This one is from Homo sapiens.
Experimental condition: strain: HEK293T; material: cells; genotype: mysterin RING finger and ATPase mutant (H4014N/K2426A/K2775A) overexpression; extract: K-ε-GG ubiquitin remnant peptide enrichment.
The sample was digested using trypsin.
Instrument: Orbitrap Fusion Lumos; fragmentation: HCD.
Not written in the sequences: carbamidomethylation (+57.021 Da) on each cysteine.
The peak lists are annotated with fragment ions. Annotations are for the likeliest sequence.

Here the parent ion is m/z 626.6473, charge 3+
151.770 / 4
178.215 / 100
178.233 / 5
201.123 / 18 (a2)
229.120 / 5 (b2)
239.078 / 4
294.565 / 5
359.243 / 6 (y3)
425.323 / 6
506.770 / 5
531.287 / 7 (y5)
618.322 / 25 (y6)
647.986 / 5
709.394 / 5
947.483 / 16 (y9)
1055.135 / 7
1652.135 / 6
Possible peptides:
* DLMTDLK(+114.04)SEISGDLAR: 0.90
Chemical formula: C77H132N22O30S | Calculated mass: 1876.9200 Da | Share of listed intensity explained: 34% | Organism: Homo sapiens | Neutral mass: 1876.920 Da | Order taken from the database: D1-L2, M3-K7, S8-I10, G12-D13, L14-R16